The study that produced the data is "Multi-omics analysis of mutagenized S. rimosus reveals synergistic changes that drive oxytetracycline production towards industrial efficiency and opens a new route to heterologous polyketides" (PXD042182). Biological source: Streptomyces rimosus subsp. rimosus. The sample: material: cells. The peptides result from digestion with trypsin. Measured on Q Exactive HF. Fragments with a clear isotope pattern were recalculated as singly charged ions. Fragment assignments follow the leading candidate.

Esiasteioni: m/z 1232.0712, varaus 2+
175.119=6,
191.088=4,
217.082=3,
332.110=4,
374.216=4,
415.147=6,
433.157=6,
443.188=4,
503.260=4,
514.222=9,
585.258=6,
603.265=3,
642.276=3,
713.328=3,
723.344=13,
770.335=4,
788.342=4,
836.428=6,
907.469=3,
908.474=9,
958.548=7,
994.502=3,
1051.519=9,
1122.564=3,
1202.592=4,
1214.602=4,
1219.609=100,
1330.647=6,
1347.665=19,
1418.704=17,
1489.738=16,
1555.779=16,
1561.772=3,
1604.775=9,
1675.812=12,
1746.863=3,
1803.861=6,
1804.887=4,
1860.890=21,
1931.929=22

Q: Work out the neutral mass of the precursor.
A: With 1.00728 as the proton mass, (m/z − 1.00728) × 2 = 2462.128 Da.

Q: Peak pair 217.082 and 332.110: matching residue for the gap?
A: With a residue mass of 115.027, aspartate (D) matches the gap of 115.028.

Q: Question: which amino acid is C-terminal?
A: Arginine, i.e. R.

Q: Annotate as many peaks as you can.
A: 175.119: y1 +R; 374.216: y3 +QA; 503.260: y4 +E; 723.344: y6 +GY; 836.428: y7 +L; 907.469: y8 +A; 994.502: y9 +S; 1051.519: y10 +G; 1122.564: y11 +A; 1219.609: y12 +P; 1347.665: y13 +Q; 1418.704: y14 +A; 1489.738: y15 +A; 1604.775: y16 +D; 1675.812: y17 +A; 1746.863: y18 +A; 1803.861: y19 +G; 1860.890: y20 +G; 1931.929: y21 +A; 217.082: b2 +TD; 332.110: b3 +D; 433.157: b4 +T; 603.265: b6 +VA; 788.342: b9 +GGA; 1202.592: y12-NH3; 1330.647: y13-NH3; 415.147: b4-H2O; 514.222: b5-H2O; 585.258: b6-H2O; 642.276: b7-H2O; 770.335: b9-H2O

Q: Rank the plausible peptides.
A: TDDTVAGGAADAAQPAGSALGYEQAR
How sure: 99%
Other candidates: nothing close

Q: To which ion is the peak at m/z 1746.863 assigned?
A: The peak at m/z 1746.863 comes from y18, that is, the last 18 residues (AADAAQPAGSALGYEQAR), charge 1+.

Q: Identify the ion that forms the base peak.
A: Peak m/z 1219.609 -> y12: the last 12 residues (PAGSALGYEQAR), charge 1+.

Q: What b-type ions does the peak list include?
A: b2, b3, b4, b6 and b9.